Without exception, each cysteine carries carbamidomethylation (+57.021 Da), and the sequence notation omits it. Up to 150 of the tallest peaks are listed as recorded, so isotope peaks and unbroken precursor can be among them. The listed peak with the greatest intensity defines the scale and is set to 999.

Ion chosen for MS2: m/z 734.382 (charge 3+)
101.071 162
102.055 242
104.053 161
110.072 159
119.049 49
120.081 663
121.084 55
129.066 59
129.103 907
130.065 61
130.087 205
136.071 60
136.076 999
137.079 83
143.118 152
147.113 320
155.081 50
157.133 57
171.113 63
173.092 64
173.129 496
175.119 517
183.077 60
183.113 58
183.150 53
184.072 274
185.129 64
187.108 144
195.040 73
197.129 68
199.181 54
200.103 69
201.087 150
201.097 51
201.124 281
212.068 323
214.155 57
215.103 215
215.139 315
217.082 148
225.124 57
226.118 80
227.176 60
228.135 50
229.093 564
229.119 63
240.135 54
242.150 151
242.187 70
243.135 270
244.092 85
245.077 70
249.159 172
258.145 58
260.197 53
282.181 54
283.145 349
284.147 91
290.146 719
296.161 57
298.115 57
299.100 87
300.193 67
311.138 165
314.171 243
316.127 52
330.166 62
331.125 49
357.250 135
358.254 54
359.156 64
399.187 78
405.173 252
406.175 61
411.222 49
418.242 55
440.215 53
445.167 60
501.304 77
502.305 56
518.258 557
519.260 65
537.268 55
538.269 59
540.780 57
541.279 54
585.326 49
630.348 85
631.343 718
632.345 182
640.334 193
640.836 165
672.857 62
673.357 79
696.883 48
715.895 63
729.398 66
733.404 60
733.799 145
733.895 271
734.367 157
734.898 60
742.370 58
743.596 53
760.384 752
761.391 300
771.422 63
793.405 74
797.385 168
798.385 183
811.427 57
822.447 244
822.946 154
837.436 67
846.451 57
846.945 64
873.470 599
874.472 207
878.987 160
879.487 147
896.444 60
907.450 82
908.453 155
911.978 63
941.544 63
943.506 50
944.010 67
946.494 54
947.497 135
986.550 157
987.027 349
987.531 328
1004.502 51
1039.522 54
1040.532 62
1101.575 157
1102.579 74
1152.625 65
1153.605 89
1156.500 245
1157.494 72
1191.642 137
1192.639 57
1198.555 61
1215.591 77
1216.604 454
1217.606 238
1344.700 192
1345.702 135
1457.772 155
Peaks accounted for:
| m/z | ion |
|---|---|
| 175.119 | y1 +R |
| 290.146 | y2 +D |
| 405.173 | y3 +D |
| 518.258 | y4 +L |
| 631.343 | y5 +I |
| 760.384 | y6 +E |
| 873.470 | y7 +L |
| 986.550 | y8 +I |
| 1101.575 | y9 +D |
| 1216.604 | y10 +D |
| 1344.700 | y11 +K |
| 672.857 | y11^2 |
| 1457.772 | y12 +L |
| 729.398 | y12^2 |
| 822.447 | y14^2 +SV |
| 878.987 | y15^2 +L |
| 943.506 | y16^2 +E |
| 987.027 | y17^2 +S |
| 229.093 | b2 +NN |
| 316.127 | b3 +S |
| 445.167 | b4 +E |
| 1215.591 | b11 |
| 742.370 | y6-18 |
| 212.068 | b2-17 |
| 298.115 | b3-18 |
| 299.100 | b3-17 |
| 1198.555 | b11-17 |
| 947.497 | b17-18^2 |
| 201.097 | a2 |
| 282.181 | internal-LSV-18 |
| 300.193 | internal-LSV |
| 330.166 | internal-SEL |
| 331.125 | internal-NSE |
| 359.156 | internal-KDD |
| 102.055 | immonium E |
| 406.175 | y3 M+1 |
| 519.260 | y4 M+1 |
| 632.345 | y5 M+1 |
| 673.357 | y11^2 M+1 |
| 761.391 | y6 M+1 |
| 822.946 | y14^2 M+1 |
| 874.472 | y7 M+1 |
| 879.487 | y15^2 M+1 |
| 944.010 | y16^2 M+1 |
| 987.531 | y17^2 M+1 |
| 1102.579 | y9 M+1 |
| 1217.606 | y10 M+1 |
| 1345.702 | y11 M+1 |
Match: NNSELSVLKDDILEILDDR
Confidence in the match: near certain
Modified residues: none; Share of listed intensity explained: 44%; Bonds covered: 16 of 18; Precursor neutral mass: 2200.124 Da; Order not fixed by the main ion series: S6-V7

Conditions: Organism of origin: Homo sapiens. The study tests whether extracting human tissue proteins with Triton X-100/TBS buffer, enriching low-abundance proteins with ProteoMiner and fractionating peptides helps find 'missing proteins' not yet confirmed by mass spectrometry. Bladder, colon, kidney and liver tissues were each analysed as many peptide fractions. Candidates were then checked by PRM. Experimental condition: material: kidney tissue; method: LC-MS/MS, Q Exactive HF. Enzyme: trypsin. Fragmentation method: HCD.